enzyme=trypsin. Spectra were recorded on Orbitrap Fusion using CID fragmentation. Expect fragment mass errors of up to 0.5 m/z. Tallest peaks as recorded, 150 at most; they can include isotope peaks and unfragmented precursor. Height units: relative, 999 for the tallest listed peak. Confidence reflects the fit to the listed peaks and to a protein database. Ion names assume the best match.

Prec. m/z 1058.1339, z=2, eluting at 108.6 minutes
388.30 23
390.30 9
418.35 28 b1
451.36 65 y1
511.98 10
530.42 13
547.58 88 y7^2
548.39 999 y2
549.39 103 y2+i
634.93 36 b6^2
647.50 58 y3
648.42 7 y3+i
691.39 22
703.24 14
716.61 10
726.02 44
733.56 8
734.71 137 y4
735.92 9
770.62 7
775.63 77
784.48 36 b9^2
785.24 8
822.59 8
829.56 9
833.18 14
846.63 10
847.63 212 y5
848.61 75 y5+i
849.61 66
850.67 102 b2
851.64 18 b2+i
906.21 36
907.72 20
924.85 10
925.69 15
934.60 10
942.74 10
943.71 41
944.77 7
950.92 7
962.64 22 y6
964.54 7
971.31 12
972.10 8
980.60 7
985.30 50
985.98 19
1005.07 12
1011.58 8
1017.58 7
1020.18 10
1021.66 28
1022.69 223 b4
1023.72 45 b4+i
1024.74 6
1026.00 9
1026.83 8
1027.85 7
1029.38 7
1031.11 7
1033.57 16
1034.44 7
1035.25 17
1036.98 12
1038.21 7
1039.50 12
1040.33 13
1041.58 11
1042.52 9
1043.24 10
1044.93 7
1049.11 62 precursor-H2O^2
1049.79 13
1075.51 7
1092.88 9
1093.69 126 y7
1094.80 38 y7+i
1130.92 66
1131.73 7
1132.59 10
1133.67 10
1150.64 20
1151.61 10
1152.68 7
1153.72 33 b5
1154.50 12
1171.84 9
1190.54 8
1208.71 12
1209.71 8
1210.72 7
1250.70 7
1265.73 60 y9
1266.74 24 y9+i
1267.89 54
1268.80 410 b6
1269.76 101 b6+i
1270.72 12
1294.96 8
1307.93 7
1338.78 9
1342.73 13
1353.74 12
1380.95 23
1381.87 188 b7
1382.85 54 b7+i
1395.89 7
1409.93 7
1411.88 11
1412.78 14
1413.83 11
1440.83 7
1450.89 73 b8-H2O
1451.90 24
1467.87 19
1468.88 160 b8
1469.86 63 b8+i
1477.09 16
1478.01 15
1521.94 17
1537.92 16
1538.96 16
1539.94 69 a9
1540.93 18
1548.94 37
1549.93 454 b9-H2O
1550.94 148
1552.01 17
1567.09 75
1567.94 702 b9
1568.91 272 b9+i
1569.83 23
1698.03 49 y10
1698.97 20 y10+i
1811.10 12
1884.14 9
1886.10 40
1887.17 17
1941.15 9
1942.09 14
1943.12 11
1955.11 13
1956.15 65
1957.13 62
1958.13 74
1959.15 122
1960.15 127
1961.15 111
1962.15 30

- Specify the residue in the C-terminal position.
  That is lysine (K).

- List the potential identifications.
  [TMTpro]-IK[TMTpro]GDMDISVPK[TMTpro]
Certainty: almost certain
Close rivals: none found